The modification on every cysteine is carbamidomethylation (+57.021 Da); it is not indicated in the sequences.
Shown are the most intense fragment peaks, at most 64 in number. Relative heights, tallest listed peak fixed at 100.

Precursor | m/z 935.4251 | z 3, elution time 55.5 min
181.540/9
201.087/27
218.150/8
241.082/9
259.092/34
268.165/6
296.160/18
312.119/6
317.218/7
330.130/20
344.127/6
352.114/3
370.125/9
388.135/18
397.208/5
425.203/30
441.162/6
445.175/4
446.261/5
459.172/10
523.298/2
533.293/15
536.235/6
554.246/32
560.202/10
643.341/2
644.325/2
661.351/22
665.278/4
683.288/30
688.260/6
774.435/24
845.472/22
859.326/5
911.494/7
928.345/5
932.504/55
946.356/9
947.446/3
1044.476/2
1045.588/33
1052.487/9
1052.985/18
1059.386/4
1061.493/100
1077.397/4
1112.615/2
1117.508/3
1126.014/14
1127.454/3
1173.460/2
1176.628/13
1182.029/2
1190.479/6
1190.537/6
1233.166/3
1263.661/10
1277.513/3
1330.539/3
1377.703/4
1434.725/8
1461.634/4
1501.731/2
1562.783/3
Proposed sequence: [Gln->pyro-Glu]-QLAEEEPMDTDQGNSMLSAIQSEVAK [almost certain]
PTMs: cyclisation to pyroglutamate on the N-terminus
Calculated monoisotopic mass: 2803.2528 Da
Cleavages seen: 20 of 25
Source protein: Ubiquitin carboxyl-terminal hydrolase isozyme L5 (UCHL5, Q9Y5K5)
Protein's organism: Homo sapiens
Residues the ladder does not order: Q1-A3, P7-M8, D9-T10, A25-K26
Matched peaks:
181.540/9 "?"
201.087/27 "internal AE"
218.150/8 "y2"
241.082/9 "internal EE-H2O"
259.092/34 "internal EE"
268.165/6 "a3"
296.160/18 "b3"
312.119/6 "internal AEE-H2O"
317.218/7 "y3"
330.130/20 "internal AEE"
344.127/6 "internal PMD"
352.114/3 "?"
370.125/9 "internal EEE-H2O"
388.135/18 "internal EEE"
397.208/5 "a4"
425.203/30 "b4"
441.162/6 "?"
445.175/4 "internal PMDT"
446.261/5 "y4"
459.172/10 "internal AEEE"
523.298/2 "y10++"
533.293/15 "y5"
536.235/6 "b5-H2O"
554.246/32 "b5"
560.202/10 "internal PMDTD"
643.341/2 "y6-H2O"
644.325/2 "y6-NH3"
661.351/22 "y6"
665.278/4 "b6-H2O"
683.288/30 "b6"
688.260/6 "internal PMDTDQ"
774.435/24 "y7"
845.472/22 "y8"
859.326/5 "?"
911.494/7 "?"
928.345/5 "?"
932.504/55 "y9"
946.356/9 "?"
947.446/3 "y18++"
1044.476/2 "?"
1045.588/33 "y10"
1052.487/9 "y20-H2O++"
1052.985/18 "y20-NH3++"
1059.386/4 "?"
1061.493/100 "y20++"
1077.397/4 "?"
1112.615/2 "?"
1117.508/3 "y21-NH3++"
1126.014/14 "y21++"
1127.454/3 "b10"
1173.460/2 "?"
1176.628/13 "y11"
1182.029/2 "y22-NH3++"
1190.479/6 "?"
1190.537/6 "y22++"
1233.166/3 "?"
1263.661/10 "y12"
1277.513/3 "?"
1330.539/3 "?"
1377.703/4 "y13"
1434.725/8 "y14"
1461.634/4 "?"
1501.731/2 "?"
1562.783/3 "y15"

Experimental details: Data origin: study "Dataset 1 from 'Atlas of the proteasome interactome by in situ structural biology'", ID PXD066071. Taxonomy: Homo sapiens. Recorded for this sample: treatment: in situ SDA crosslinking with UV; fraction: SEC fraction 5. The protein sample was treated with trypsin for digestion. Recorded on Orbitrap Eclipse.